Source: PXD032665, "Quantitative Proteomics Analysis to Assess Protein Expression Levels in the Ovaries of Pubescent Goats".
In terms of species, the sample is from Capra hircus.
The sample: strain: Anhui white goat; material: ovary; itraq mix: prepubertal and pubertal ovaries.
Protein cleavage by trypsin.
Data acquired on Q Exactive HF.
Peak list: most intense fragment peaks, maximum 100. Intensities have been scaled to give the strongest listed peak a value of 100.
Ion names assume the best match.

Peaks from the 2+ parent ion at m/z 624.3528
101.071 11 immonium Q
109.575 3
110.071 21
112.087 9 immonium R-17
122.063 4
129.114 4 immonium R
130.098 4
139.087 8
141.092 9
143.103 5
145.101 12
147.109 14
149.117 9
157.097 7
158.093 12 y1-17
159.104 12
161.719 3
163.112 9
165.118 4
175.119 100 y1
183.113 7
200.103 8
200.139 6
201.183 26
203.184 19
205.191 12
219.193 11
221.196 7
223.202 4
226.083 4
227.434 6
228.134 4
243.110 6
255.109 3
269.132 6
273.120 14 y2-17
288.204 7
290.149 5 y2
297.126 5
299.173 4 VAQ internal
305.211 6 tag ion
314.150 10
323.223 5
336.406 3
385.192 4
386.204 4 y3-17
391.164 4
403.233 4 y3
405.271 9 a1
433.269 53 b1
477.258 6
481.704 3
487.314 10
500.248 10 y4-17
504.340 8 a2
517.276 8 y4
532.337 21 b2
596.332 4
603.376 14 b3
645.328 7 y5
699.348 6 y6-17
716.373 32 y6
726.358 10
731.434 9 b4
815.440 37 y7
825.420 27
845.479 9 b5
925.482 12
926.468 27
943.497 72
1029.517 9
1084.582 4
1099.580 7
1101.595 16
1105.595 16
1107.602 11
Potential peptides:
  [iTRAQ8plex]-QVAQNLDR, probability 0.99
Molecular formula: C45[13C]7H90N17[15N]O17
Precursor mass error: -2.1 ppm
Share of listed intensity explained: 43%
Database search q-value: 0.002
Source protein: Multifunctional fusion protein (ALDH4A1, A0A8C2ND28)
Observed mass: 1246.691 Da